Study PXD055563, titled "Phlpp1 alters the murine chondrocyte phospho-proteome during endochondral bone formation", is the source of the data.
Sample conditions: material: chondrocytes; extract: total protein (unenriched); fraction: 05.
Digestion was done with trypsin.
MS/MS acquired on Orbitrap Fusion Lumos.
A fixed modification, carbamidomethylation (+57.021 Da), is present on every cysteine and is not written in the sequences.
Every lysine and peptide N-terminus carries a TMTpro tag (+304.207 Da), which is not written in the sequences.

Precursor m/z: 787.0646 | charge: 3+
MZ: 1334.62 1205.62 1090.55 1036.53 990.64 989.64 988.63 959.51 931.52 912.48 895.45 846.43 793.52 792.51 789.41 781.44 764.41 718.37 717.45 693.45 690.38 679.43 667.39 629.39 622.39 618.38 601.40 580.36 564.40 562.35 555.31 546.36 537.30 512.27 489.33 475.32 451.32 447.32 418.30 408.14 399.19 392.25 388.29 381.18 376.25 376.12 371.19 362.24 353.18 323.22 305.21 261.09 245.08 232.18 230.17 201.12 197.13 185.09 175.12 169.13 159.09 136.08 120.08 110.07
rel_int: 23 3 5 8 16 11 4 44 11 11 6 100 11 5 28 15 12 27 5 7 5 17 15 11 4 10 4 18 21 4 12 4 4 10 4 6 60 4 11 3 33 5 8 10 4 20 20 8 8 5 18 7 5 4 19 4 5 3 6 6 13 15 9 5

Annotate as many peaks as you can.
136.08: immonium Y | 245.08: int(ED) | 261.09: int(ME) | 305.21: intact tag | 376.12: int(MED) | 392.25: b1 | 451.32: y1 | 537.30: b2-H2O | 555.31: b2 | 562.35: y2-H2O | 580.36: y2 | 667.39: y3 | 690.38: a3 | 718.37: b3 | 764.41: y4-NH3 | 781.44: y4 | 789.41: b4 | 846.43: b5 | 895.45: y5-NH3 | 912.48: y5 | 931.52: a6 | 959.51: b6 | 1090.55: b7 | 1334.62: b9

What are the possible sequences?
SYYAGIMEDIMNSEK
Reliability: 99%
Close rivals: none